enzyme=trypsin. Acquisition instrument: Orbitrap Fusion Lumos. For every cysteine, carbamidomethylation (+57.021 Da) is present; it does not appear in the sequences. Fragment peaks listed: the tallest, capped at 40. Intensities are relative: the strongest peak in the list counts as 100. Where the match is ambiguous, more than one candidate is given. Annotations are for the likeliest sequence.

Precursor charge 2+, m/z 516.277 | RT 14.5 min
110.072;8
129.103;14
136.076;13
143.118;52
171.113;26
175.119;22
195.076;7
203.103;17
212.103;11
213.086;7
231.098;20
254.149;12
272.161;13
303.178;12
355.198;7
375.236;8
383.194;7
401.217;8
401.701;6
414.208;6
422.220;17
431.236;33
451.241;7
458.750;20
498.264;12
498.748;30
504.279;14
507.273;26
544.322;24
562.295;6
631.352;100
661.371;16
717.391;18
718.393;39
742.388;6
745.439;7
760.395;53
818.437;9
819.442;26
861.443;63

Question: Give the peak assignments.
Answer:
* 175.119 = y_1
* 303.178 = y_2
* 431.236 = y_3
* 544.322 = y_4
* 631.352 = y_5
* 760.395 = y_6
* 861.443 = y_7
* 171.113 = b_2
* 272.161 = b_3
* 414.208 = y_3-NH3
* 742.388 = y_6-H2O
* 422.220 = y_7-H2O(2+)
* 254.149 = b_3-H2O
* 383.194 = b_4-H2O
* 143.118 = a_2
* 507.273 = precursor-H2O(2+)
* 203.103 = int. TE-CO
* 213.086 = int. TE-H2O
* 231.098 = int. TE

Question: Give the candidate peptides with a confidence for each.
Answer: GLTESIQQR
Confidence: 99%
Looks chimeric with: NPTGGVESLR, charge 2, m/z 515.27; its peaks: b_2 212.103, y_3 375.236, y_4 504.279, y_7 717.391, y_8 818.437